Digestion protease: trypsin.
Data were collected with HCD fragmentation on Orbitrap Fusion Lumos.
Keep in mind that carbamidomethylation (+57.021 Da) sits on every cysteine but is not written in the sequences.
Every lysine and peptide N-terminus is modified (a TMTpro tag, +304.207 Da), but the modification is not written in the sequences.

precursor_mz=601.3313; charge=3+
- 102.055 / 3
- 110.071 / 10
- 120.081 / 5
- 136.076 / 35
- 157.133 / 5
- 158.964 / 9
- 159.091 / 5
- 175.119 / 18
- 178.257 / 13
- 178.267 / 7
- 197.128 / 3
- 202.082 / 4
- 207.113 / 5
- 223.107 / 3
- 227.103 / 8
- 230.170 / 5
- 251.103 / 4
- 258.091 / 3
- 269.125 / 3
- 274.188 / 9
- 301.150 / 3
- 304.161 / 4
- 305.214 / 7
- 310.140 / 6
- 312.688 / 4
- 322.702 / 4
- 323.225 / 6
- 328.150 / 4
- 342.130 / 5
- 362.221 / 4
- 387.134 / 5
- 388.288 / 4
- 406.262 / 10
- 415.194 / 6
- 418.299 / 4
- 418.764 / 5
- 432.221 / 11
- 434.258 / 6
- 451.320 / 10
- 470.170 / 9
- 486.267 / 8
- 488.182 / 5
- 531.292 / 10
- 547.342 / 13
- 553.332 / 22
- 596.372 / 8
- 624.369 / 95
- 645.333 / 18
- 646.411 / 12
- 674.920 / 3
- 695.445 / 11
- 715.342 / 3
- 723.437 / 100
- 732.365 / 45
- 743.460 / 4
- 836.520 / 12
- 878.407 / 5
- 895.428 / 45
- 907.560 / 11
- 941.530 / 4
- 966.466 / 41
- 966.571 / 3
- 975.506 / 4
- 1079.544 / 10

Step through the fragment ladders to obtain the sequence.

The precursor is at m/z 601.3313, its charge is 3+, and its neutral mass is 1800.972 Da.

The y ions, taken from the C-terminus, build up from water plus a proton (19.018):
y1 175.119: +156.101 = R
y2 304.161: +129.042 = E
y3 432.221: +128.060 = Q
y4 531.292: +99.071 = V
y5 645.333: +114.041 = N
y6 732.365: +87.032 = S
y7 895.428: +163.063 = Y
y8 966.466: +71.038 = A
y9 1079.544: +113.078 = L/I
From the end of the y ladder to the whole peptide (MH+): 722.44 = a gap, left open

b series, N-terminal end first, starting from the mass of a proton (1.007):
b1 406.262: +405.255 = T with the terminal +304.21
b2 553.332: +147.070 = F
b3 624.369: +71.037 = A
b4 723.437: +99.068 = V
b5 836.520: +113.083 = L/I
b6 907.560: +71.040 = A

Peptide match TFAVLAYSNVQER; calc. mass 1800.969 Da. These steps cannot tell L from I.

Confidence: very high
Fragment ions: 102.055 -> imm(E); 120.081 -> imm(F); 136.076 -> imm(Y); 175.119 -> y1; 202.082 -> internal SN; 223.107 -> internal YS-CO; 251.103 -> internal YS; 301.150 -> internal SNV; 304.161 -> y2; 305.214 -> whole tag; 406.262 -> b1; 415.194 -> y3-NH3; 432.221 -> y3; 531.292 -> y4; 553.332 -> b2; 596.372 -> a3; 624.369 -> b3; 645.333 -> y5; 695.445 -> a4; 715.342 -> y6-NH3; 723.437 -> b4; 732.365 -> y6; 836.520 -> b5; 878.407 -> y7-NH3; 895.428 -> y7; 907.560 -> b6; 966.466 -> y8; 1079.544 -> y9